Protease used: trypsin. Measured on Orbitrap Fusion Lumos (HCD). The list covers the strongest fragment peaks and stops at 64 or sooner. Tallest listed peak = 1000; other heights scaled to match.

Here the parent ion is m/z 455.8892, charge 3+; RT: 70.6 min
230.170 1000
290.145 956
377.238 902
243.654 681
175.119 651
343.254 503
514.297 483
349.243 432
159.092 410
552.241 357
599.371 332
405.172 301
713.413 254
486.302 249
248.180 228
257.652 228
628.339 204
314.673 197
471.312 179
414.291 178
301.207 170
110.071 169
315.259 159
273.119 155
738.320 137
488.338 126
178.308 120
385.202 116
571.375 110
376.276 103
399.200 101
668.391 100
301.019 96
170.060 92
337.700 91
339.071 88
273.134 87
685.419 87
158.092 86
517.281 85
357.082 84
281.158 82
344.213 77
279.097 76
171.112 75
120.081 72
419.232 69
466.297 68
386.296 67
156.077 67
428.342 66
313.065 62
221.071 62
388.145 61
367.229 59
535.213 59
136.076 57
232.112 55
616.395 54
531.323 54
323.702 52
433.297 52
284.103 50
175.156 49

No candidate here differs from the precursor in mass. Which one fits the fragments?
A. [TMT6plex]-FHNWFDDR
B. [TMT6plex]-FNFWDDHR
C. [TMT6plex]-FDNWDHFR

The peptide is [TMT6plex]-FHNWFDDR (A).

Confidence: confident, 99%
Peak annotations: 110.071 [imm. H]; 120.081 [imm. F]; 158.092 [y1-NH3]; 159.092 [imm. W]; 175.119 [y1]; 230.170 [tag ion]; 257.652 [b2²⁺]; 273.119 [y2-NH3]; 290.145 [y2]; 314.673 [b3²⁺]; 349.243 [a1]; 377.238 [b1]; 388.145 [y3-NH3]; 399.200 [b4-NH3²⁺]; 405.172 [y3]; 486.302 [a2]; 514.297 [b2]; 535.213 [y4-NH3]; 552.241 [y4]; 628.339 [b3]; 738.320 [y5]